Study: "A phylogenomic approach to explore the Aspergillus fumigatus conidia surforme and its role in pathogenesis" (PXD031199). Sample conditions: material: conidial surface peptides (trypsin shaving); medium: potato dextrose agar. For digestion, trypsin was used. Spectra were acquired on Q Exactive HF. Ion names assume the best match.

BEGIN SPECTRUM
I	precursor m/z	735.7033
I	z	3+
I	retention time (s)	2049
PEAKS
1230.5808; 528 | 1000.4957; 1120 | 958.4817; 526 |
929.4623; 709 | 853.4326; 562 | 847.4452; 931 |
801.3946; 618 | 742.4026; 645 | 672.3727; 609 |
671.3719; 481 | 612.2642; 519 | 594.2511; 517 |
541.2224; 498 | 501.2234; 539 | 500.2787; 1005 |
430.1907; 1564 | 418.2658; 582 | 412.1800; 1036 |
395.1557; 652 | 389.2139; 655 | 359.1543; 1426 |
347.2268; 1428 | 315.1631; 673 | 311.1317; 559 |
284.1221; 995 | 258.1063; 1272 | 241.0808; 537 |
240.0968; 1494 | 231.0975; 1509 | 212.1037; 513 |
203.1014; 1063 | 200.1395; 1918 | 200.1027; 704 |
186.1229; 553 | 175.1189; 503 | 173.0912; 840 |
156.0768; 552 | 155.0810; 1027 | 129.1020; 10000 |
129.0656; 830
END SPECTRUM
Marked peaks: 347.2268 = y(3) +KLS, 418.2658 = y(4) +A, 847.4452 = y(8), 186.1229 = b(2) +KG, 315.1631 = b(3) +E, 500.2787 = b(5) +GK, 672.3727 = b(7) +AT, 801.3946 = b(8) +E, 929.4623 = b(9) +Q, 1000.4957 = b(10) +A, 1230.5808 = b(12) +TE, 958.4817 = y(9)-NH3, 359.1543 = int TEQ, 430.1907 = int ATEQ
Rank 1: KGEGKATEQATEQATEQAKLS 0.99
Monoisotopic mass: 2204.0921 Da | Intensity explained: 29% | Bonds covered: 11 of 20 | Protein match: Glutathione peroxidase (ALT_1573, A0AAN5YS62) | Protein positions: 179-199 | Observed mass: 2204.088 Da | Stretches of unproven order: K1-G2, G4-K5, A6-T7, T11-E12, A14-Q17, K19-S21